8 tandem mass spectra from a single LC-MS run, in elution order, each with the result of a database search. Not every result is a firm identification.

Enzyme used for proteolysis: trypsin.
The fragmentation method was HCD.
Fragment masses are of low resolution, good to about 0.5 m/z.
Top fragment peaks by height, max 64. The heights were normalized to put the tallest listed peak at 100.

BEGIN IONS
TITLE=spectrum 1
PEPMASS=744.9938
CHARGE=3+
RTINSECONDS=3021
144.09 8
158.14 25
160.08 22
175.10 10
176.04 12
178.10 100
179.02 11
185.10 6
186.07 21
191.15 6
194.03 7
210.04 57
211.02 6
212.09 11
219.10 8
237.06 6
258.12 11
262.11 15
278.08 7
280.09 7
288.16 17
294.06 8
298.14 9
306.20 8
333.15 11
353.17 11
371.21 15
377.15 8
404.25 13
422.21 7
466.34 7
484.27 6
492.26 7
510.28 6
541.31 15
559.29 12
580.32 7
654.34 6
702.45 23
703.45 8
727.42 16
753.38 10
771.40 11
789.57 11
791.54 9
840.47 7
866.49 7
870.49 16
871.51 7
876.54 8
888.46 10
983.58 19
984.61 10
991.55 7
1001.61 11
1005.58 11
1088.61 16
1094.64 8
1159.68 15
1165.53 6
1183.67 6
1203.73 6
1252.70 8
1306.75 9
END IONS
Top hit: [Carbamidomethyl]-WEHC[Carbamidomethyl]TIPSC[Carbamidomethyl]ESSPLSTER (confidence 0.50); alternatively WEH[Carbamidomethyl]C[Carbamidomethyl]TIPSC[Carbamidomethyl]ESSPLSTER (confidence 0.20); alternatively WE[Carbamidomethyl]HC[Carbamidomethyl]TIPSC[Carbamidomethyl]ESSPLSTER (confidence 0.05)
These differ only in where the modification sits.
Labelled peaks under the best match: 178.10: b2-H2O++, 158.14: y1-NH3, 702.45: y6, 1005.58: y9, 771.40: b5, 789.57: y7, 753.38: b5-H2O, 175.10: y1, 703.45: y6 iso1, 876.54: y8, 1252.70: y11, 866.49: b6-H2O, 1165.53: y10, 510.28: b3

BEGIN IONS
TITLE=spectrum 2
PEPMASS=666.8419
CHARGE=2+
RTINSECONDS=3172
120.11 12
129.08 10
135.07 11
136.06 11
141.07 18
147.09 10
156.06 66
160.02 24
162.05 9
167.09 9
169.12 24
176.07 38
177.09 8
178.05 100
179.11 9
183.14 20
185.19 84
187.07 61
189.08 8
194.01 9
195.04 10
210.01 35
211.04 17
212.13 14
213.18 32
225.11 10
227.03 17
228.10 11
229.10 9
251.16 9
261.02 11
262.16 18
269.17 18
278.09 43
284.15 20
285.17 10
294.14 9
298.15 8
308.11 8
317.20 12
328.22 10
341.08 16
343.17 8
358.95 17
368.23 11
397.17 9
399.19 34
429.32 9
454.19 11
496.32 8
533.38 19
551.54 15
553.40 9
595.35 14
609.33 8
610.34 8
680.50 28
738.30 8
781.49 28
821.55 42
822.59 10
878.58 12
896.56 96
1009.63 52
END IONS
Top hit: LPADDPEVQVLH (confidence 0.90)
Labelled peaks: 156.06: y1, 821.55: y7, 183.14: a2, 269.17: y2, 595.35: y5, 368.23: y3, 822.59: y7 iso1, 251.16: y2-H2O, 397.17: b4, 738.30: b7, 496.32: y4, 610.34: y11++, 609.33: b6

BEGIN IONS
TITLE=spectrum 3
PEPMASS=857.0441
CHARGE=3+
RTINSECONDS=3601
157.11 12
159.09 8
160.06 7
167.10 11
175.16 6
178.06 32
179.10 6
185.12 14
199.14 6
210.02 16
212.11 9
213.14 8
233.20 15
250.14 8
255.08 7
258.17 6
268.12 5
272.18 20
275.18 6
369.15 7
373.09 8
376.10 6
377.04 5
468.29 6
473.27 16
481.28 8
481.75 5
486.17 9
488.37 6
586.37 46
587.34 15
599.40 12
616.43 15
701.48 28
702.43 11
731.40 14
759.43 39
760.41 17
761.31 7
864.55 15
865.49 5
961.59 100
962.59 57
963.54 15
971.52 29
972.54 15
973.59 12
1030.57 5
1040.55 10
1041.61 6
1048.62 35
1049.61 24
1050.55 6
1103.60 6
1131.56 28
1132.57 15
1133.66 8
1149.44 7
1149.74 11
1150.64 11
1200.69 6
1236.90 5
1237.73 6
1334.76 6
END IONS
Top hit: SAIIM[Carbamidomethyl]MC[Carbamidomethyl]PDC[Carbamidomethyl]PSTSPYDLSNPR (confidence 0.25); alternatively SAIIMM[Carbamidomethyl]C[Carbamidomethyl]PDC[Carbamidomethyl]PSTSPYDLSNPR (confidence 0.20); alternatively SAIIMMC[Carbamidomethyl]PD[Carbamidomethyl]C[Carbamidomethyl]PSTSPYDLSNPR (confidence 0.15); alternatively [Carbamidomethyl]-SAIIMMC[Carbamidomethyl]PDC[Carbamidomethyl]PSTSPYDLSNPR (confidence 0.15)
These differ only in where the modification sits.
Labelled peaks under the best match: 961.59: y8, 962.59: y8 iso1, 586.37: y5, 1048.62: y9, 1131.56: y10-H2O, 701.48: y6, 1049.61: y9 iso1, 272.18: y2 or b3, 473.27: y4, 1132.57: y10-H2O iso1, 864.55: y7 or b7, 587.34: y5 iso1, 157.11: y1-H2O, 702.43: y6 iso1, 159.09: b2, 175.16: y1, 1030.57: y9-H2O

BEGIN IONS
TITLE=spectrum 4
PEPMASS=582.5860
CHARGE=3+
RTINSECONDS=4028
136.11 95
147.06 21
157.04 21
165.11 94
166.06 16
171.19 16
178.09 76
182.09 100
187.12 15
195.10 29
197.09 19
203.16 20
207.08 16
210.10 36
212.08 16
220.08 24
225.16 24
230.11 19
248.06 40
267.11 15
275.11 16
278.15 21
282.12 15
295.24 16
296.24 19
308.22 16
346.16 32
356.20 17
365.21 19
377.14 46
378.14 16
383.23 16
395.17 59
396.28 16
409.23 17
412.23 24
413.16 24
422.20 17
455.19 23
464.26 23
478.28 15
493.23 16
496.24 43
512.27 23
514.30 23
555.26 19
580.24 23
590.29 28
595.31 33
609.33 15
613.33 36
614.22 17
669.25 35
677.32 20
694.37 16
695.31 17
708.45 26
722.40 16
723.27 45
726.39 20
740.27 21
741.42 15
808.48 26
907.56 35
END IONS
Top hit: C[Carbamidomethyl]SFC[Carbamidomethyl]NAVVMSHGTLY (confidence 0.99)
Labelled peaks: 182.09: y1, 136.11: immonium Y, 395.17: b3, 377.14: b3-H2O, 723.27: b6-NH3, 248.06: b2, 907.56: y8, 669.25: b5, 590.29: y5, 808.48: y7, 220.08: a2, 740.27: b6, 726.39: b13++, 677.32: y6, 555.26: b4, 230.11: b2-H2O, 396.28: y3, 295.24: y2, 378.14: b3-H2O iso1

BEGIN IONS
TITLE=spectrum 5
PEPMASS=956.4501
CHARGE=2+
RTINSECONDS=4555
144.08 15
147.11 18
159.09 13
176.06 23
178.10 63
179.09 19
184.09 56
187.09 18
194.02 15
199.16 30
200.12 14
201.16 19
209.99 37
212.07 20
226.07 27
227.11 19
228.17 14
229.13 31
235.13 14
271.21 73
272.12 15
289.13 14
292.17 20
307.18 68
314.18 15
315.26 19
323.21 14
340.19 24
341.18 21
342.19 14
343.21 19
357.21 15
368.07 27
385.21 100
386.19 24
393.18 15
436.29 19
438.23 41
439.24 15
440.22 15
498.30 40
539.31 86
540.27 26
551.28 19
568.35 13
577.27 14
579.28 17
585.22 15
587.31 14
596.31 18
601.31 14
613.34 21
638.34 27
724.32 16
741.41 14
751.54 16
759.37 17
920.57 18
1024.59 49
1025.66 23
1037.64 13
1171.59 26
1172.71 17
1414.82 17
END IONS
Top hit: [Carbamidomethyl]-VNNLDQFGESIVTMC[Carbamidomethyl]K (confidence 0.70)
Labelled peaks: 385.21: b3, 539.31: y4, 271.21: b2, 307.18: y2, 1024.59: y9, 438.23: y3, 498.30: b4, 638.34: y5, 540.27: y4 iso1, 1171.59: y10, 386.19: b3 iso1, 1025.66: y9 iso1, 613.34: b5, 147.11: y1, 596.31: b5-NH3, 1172.71: y10 iso1, 1414.82: y12, 724.32: b6-NH3, 751.54: y6, 357.21: a3, 439.24: y3 iso1, 289.13: y2-H2O, 741.41: b6

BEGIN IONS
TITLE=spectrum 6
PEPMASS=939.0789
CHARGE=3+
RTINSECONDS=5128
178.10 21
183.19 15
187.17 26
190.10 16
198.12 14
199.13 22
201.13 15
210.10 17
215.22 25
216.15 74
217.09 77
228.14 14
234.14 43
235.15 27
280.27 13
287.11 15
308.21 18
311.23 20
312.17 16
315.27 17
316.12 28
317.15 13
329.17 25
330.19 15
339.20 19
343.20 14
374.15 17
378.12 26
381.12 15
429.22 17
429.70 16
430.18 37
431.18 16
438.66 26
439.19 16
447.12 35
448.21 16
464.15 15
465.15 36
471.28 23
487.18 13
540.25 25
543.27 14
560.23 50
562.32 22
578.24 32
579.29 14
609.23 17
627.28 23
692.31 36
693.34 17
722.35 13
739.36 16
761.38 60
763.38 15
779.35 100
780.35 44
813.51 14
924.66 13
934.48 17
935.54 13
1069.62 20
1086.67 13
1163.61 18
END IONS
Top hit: [Carbamidomethyl]-C[Carbamidomethyl]C[Carbamidomethyl]SINSPPLYC[Carbamidomethyl]SSEIDAEINTLQS (confidence 0.40)
Labelled peaks: 779.35: b6, 217.09: y2-NH3, 216.15: y2-H2O or y4-NH3++, 761.38: b6-H2O, 560.23: b4-H2O, 780.35: b6 iso1, 234.14: y2, 692.31: b5, 465.15: b3, 447.12: b3-H2O, 578.24: b4, 378.12: b2, 329.17: y3-H2O, 562.32: y5, 693.34: b5 iso1, 190.10: a1, 579.29: b4 iso1

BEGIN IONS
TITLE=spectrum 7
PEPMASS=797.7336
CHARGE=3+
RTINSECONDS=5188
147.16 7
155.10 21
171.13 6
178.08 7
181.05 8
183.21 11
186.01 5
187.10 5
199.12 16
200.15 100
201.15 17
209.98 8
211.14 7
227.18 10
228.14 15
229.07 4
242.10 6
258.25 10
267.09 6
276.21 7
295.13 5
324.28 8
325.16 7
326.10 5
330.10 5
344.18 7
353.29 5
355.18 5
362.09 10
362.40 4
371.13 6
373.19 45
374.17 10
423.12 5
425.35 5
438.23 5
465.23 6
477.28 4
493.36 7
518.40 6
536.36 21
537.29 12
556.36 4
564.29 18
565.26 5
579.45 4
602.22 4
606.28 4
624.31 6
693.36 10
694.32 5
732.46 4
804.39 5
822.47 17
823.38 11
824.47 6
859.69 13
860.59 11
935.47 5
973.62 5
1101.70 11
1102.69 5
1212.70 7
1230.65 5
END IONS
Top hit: [Carbamidomethyl]-GIPTYMAEEIQGANPILYPEK (confidence 0.35)
Labelled peaks: 200.15: a2, 373.19: y3, 536.36: y4, 228.14: b2, 859.69: y7, 1101.70: y10, 374.17: y3 iso1, 258.25: y2-H2O, 147.16: y1, 276.21: y2, 518.40: y4-H2O, 973.62: y8, 355.18: y3-H2O, 1102.69: y10 iso1

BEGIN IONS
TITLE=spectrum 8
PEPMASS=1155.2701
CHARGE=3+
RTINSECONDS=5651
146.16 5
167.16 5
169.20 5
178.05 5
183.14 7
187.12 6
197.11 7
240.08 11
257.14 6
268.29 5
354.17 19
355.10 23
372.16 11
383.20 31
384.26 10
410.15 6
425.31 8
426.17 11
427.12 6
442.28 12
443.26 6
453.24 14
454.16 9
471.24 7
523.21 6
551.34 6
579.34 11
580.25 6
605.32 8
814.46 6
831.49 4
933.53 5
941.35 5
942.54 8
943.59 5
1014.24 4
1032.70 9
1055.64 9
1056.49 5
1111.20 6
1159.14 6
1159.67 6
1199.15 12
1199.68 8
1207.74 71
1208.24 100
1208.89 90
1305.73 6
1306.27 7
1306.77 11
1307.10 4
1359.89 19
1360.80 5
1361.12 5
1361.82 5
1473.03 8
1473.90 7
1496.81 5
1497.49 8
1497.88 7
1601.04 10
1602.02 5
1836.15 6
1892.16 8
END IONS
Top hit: QQDVPLGDPVPPSQLGPHQLPVMWQLYPGLR via the M+1 peak (confidence 0.85)
Labelled peaks: 1207.74: y21++, 1359.89: y11, 354.17: b3-H2O, 453.24: b4-H2O, 442.28: y4, 372.16: b3, 1601.04: y13, 1032.70: y8, 1473.03: y12, 1892.16: y16, 425.31: y4-NH3, 1473.90: y12 iso1, 471.24: b4, 1305.73: y23++, 551.34: b5-NH3, 257.14: b2, 1159.14: y20++, 1496.81: y27++, 933.53: b9-NH3, 1360.80: y11 iso1, 1602.02: y13 iso1